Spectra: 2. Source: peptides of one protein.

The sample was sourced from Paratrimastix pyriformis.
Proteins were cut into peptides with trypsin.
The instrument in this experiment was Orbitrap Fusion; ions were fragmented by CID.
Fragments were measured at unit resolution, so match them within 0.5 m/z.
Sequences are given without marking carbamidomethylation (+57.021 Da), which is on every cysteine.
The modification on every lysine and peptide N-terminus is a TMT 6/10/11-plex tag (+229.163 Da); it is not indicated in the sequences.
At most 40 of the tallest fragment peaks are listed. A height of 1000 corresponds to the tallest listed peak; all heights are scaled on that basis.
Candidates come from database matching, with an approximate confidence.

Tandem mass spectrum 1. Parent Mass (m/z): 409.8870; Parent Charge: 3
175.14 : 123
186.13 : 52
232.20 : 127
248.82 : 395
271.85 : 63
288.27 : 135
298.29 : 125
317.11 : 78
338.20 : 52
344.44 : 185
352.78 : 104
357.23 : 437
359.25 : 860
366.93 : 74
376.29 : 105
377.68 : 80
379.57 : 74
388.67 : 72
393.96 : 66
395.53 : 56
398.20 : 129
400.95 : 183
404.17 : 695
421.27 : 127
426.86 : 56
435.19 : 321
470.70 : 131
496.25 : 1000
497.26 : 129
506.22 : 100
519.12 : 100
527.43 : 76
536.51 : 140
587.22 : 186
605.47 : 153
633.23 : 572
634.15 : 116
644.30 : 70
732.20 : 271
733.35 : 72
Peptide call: ECNVHALR
Reliability: 0.99
Peak annotations: 175.14 y1+ | 248.82 y4++ | 288.27 y2+ | 298.29 y5++ | 317.11 b3++ | 359.25 y3+ | 366.93 b4++ | 404.17 parent-H2O+++ | 435.19 y7++ or b5++ | 470.70 b6++ | 496.25 y4+ | 497.26 y4+ iso1 | 527.43 b7++ | 633.23 b3+ | 634.15 b3+ iso1 | 732.20 b4+ | 733.35 b4+ iso1

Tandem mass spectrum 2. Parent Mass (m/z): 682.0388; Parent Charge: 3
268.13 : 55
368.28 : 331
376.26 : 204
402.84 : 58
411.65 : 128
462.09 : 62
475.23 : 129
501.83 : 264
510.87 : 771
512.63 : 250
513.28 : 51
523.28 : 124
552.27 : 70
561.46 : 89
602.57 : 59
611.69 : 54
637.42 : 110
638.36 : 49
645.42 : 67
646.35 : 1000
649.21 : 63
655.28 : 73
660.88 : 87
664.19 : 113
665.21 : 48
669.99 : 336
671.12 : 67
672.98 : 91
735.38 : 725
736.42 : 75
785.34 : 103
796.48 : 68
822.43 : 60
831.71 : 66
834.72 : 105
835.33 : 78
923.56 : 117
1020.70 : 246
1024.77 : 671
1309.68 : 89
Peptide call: MVWGGYTPTSPYVK
Reliability: 0.99
Peak annotations: 368.28 y4++ | 376.26 y1+ | 411.65 y5++ | 475.23 y2+ | 501.83 y7-H2O++ | 510.87 y7++ | 512.63 b7++ | 561.46 y8++ or b8++ | 611.69 b9++ | 646.35 b3+ | 655.28 b10++ | 735.38 y4+ | 736.42 y4+ iso1 | 785.34 b12++ | 822.43 y5+ | 835.33 b13++ | 923.56 y6+ or b6+ | 1020.70 y7+ | 1024.77 b7+ | 1309.68 b10+

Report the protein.
Pyruvate:ferredoxin oxidoreductase (PAPYR_7937, A0ABQ8UEB4).

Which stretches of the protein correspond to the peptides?
ECNVHALR (806-813), MVWGGYTPTSPYVK (894-907).

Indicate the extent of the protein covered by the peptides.
Coverage: 22 of 1274 residues, 2%.